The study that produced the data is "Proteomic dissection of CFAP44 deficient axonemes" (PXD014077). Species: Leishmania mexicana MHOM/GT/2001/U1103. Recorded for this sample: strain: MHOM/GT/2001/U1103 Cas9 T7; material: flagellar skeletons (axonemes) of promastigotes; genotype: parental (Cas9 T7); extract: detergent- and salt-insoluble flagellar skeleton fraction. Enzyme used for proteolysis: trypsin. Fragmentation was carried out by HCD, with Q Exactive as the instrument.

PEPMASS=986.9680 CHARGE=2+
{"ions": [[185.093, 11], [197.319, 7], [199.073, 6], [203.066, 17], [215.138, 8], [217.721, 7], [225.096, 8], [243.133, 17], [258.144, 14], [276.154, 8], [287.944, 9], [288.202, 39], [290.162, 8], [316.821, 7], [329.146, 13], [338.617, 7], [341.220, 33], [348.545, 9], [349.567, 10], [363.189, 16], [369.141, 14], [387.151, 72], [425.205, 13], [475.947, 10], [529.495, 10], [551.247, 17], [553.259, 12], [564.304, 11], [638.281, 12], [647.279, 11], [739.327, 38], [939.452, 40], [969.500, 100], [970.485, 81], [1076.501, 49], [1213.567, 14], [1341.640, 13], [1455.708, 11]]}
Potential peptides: {"SDTTIEIHHSLTSGMSEK": "near certain, 99%"}
Modified residues: none; Precursor error: +0.3 ppm; Cleavages seen: 11 of 17; Species: Leishmania mexicana; Precursor neutral mass: 1971.921 Da
Assignments:
* 387.151 = b4-18
* 1076.501 = y10
* 939.452 = y9
* 739.327 = y7
* 203.066 = b2
* 551.247 = y5
* 243.133 = int. IE
* 363.189 = y3
* 1213.567 = y11
* 258.144 = y2-18
* 638.281 = y6
* 647.279 = b6
* 1455.708 = y13
* 215.138 = int. TI
* 276.154 = y2
* 225.096 = int. HS